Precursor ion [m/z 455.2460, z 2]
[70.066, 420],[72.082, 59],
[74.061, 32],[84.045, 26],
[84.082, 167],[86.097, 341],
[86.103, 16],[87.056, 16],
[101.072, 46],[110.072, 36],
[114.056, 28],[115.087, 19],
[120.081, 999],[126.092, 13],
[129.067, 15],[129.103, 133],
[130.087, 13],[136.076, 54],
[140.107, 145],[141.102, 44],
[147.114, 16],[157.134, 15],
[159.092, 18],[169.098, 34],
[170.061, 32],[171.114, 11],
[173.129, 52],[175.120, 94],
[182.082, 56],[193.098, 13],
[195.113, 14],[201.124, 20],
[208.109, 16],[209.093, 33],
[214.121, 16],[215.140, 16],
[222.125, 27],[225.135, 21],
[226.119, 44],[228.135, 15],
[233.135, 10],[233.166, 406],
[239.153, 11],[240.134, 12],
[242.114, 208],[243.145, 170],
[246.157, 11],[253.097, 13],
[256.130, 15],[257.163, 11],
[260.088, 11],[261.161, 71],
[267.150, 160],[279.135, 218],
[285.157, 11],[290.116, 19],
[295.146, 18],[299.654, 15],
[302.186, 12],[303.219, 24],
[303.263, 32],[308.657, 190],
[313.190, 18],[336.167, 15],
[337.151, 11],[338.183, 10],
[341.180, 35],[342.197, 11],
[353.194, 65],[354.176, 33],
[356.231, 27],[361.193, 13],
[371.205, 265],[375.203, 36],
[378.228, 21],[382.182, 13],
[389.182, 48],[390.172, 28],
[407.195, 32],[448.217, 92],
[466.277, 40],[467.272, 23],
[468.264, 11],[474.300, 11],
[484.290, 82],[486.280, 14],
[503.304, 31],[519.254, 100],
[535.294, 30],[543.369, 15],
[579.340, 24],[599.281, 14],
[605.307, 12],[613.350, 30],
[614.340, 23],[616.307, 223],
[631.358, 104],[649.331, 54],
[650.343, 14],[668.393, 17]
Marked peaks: 182.082 y1+ +Y | 279.135 y2+ +P | 407.195 y3+ +Q | 535.294 y4+ +K | 649.331 y5+ +N | 261.161 b2+ +FL | 375.203 b3+ +N | 503.304 b4+ +K | 631.358 b5+ +Q | 389.182 y3-H2O+ | 390.172 y3-NH3+ | 486.280 b4-NH3+ | 243.145 b4-H2O++ | 613.350 b5-H2O+ | 614.340 b5-NH3+ | 233.166 a2+ | 226.119 internal QP | 228.135 internal LN | 257.163 internal KQ | 356.231 internal LNK | 371.205 internal NKQ | 484.290 internal LNKQ | 70.066 imm(P) | 84.045 imm(Q-NH3) | 84.082 imm(K-NH3) | 86.097 imm(L/I) | 87.056 imm(N) | 101.072 imm(Q) | 120.081 imm(F) | 136.076 imm(Y)
Candidate: FLNKQPY [confident, 98%]
Chemical formula: C44H64N10O11
Mass error: +2.0 ppm
Intensity explained: 60%
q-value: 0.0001
Protein: Lysosomal protective protein (CTSA, P10619)
Residues: 474-480
Neutral mass: 908.477 Da

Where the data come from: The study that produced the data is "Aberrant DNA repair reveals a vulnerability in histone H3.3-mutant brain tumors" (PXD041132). The sample was sourced from Homo sapiens. Sample details: strain: U2OS; material: cells (histone gel bands from total extract). Proteins were proteolysed with trypsin. The spectra come from Q Exactive HF, and fragmentation was by HCD.